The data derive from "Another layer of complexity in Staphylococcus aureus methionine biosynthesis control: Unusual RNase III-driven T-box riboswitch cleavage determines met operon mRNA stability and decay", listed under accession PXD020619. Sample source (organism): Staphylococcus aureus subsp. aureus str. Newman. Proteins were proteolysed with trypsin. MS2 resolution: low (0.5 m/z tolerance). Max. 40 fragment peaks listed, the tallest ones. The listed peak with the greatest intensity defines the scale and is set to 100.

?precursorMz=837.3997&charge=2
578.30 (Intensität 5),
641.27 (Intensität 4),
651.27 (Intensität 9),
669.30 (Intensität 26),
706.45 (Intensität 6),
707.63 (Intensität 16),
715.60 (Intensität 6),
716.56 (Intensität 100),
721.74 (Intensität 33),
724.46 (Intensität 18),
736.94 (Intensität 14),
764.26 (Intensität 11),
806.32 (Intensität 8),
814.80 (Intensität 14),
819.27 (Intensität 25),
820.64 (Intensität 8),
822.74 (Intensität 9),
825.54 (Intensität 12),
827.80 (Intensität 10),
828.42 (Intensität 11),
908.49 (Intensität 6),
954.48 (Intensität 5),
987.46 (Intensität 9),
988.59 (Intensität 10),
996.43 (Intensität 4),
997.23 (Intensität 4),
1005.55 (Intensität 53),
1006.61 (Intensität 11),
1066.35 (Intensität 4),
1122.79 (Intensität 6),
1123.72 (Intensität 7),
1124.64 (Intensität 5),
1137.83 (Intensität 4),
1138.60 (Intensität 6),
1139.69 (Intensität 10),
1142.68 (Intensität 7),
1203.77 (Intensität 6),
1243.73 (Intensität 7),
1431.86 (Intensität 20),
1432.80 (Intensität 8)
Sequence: PEGFTHPGSPNGTFTK [90%]
Modified residues: none | Matched intensity: 35% | Backbone bonds with an ion: 6 of 15 | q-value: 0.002 | Protein: Isoleucine--tRNA ligase (ileS, A6QG93) | Position in protein: 505-520 | Organism: Staphylococcus aureus | Neutral mass: 1672.785 Da | Order not shown by the fragments: P1-E2, G3-F4, G8-S9, P10-K16
Annotated peaks:
* 641.27 = a6
* 651.27 = b6-H2O
* 669.30 = b6
* 715.60 = y14-H2O^2
* 724.46 = y14^2
* 764.26 = y7
* 828.42 = parent-H2O^2
* 908.49 = y9
* 987.46 = y10-H2O
* 988.59 = y10-NH3
* 1005.55 = y10
* 1006.61 = y10 M+1
* 1142.68 = y11
* 1243.73 = y12